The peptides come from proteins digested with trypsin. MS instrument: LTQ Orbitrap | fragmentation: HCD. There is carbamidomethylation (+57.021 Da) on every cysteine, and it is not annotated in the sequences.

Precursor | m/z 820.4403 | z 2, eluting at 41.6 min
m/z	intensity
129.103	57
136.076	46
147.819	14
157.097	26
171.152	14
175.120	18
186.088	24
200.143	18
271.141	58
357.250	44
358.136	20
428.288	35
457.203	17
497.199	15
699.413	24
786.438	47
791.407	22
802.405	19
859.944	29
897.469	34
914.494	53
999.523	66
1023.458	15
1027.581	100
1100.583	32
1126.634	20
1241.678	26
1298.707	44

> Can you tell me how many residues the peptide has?
A total of 17 residues.

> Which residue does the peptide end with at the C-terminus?
K, that is, lysine.

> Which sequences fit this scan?
GVNAGDVIQSGVDAPIK (confident, 99%)

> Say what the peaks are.
129.103 (a2); 157.097 (b2); 186.088 (int NA); 271.141 (b3); 357.250 (y3); 358.136 (int NAGD); 428.288 (y4); 497.199 (b6-NH3); 786.438 (y8); 897.469 (y9-NH3); 914.494 (y9); 1027.581 (y10); 1241.678 (y12); 1298.707 (y13)

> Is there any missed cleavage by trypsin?
Missed cleavages: none.

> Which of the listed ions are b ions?
b2 and b3.

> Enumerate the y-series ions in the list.
y3, y4, y8, y9, y10, y12 and y13.

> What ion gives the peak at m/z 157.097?
m/z 157.097 is labelled b2, which refers to the first 2 residues (GV), charge 1+.